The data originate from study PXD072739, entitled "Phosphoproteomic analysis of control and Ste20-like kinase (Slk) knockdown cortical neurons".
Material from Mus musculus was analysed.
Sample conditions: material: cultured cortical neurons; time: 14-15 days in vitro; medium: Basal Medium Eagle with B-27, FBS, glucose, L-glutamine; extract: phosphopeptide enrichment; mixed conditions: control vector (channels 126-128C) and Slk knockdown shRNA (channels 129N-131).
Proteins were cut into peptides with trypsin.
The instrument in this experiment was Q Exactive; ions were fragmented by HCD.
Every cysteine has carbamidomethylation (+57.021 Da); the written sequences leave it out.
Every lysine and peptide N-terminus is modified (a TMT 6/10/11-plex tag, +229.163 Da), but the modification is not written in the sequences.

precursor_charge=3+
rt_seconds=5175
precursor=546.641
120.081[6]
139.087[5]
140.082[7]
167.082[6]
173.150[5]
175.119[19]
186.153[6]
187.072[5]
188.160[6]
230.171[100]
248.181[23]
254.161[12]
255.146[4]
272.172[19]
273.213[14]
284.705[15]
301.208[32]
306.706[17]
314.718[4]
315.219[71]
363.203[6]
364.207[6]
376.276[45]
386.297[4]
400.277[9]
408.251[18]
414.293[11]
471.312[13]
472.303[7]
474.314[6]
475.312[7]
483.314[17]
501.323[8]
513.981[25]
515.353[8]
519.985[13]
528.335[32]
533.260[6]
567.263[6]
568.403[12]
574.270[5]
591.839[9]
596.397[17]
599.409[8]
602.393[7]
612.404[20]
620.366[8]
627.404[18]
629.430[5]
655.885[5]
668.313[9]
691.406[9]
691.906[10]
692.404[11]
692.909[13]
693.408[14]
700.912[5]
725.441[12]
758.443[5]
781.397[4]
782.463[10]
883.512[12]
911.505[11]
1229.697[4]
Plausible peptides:
1. AIS(ph)LEGEPRK, secure
Modifications: phosphorylation on S3
Elemental formula: C63[13C]8H123N16[15N]2O23P
Monoisotopic mass: 1636.8955 Da
Matched intensity: 51%
Bond coverage: 5 of 9
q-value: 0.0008
Source protein: Disks large homolog 2 (Dlg2, Q91XM9)
Residues: 412-421
Species: Mus musculus
Residues whose order the peaks leave open: S3-E5, G6-E7, P8-R9
Explained peaks: 230.171 (intact tag); 315.219 (y3^2); 376.276 (y1); 301.208 (b1); 513.981 (precursor-H3PO4^3); 612.404 (y3-NH3); 408.251 (y5^2); 306.706 (y3-NH3^2); 483.314 (b3-H3PO4); 596.397 (b4-H3PO4); 273.213 (a1); 725.441 (b5-H3PO4); 414.293 (b2); 911.505 (b7-H3PO4); 782.463 (b6-H3PO4); 515.353 (y2-NH3); 620.366 (y9-H3PO4^2); 629.430 (y3); 386.297 (a2)